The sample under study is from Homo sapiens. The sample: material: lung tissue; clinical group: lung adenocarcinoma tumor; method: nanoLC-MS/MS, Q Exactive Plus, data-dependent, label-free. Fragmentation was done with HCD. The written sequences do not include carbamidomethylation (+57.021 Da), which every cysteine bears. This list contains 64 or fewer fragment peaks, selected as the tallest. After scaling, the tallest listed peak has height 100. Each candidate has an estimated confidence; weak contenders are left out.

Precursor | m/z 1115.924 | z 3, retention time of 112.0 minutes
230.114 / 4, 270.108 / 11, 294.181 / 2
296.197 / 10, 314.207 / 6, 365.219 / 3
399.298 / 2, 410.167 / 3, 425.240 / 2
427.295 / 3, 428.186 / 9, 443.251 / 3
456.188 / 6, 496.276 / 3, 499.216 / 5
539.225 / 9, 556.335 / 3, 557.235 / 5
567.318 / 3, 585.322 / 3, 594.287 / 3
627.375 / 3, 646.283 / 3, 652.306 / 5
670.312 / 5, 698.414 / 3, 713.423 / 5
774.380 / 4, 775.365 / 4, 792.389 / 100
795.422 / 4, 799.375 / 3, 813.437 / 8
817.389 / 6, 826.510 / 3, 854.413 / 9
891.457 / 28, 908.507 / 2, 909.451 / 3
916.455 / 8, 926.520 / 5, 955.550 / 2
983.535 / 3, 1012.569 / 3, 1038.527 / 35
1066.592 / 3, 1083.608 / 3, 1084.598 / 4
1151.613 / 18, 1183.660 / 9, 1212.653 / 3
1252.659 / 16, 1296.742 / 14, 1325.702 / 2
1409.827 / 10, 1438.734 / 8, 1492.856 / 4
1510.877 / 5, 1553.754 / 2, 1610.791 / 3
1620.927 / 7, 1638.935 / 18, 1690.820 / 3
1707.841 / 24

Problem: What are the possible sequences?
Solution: LSLLEAADLKELLTQPGDWTLFVPTNDAFK, 99%

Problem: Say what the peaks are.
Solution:
  230.114 TQ internal
  270.108 PGD internal
  294.181 y2
  296.197 b3-H2O
  314.207 b3
  365.219 y3
  399.298 a4
  427.295 b4
  443.251 SLLE internal
  456.188 PGDW internal
  499.216 PTNDA internal
  556.335 b5
  557.235 PGDWT internal
  594.287 y5
  627.375 b6
  646.283 PTNDAF internal
  698.414 b7
  774.380 y7-H2O
  775.365 y7-NH3
  792.389 y7
  795.422 b8-H2O
  813.437 b8
  891.457 y8
  908.507 b9-H2O
  909.451 y16-H2O^2
  926.520 b9
  1038.527 y9
  1151.613 y10
  1183.660 b11
  1252.659 y11
  1296.742 b12
  1409.827 b13
  1438.734 y12
  1492.856 b14-H2O
  1510.877 b14
  1553.754 y13
  1610.791 y14
  1620.927 b15-H2O
  1638.935 b15
  1690.820 y15-NH3
  1707.841 y15

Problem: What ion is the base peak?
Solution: At m/z 792.389 the ion is y7, which denotes the last 7 residues (PTNDAFK), charge 1+.

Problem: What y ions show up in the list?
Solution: y2, y3, y5, y7, y8, y9, y10, y11, y12, y13, y14 and y15.

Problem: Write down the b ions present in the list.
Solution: b3, b4, b5, b6, b7, b8, b9, b11, b12, b13, b14 and b15.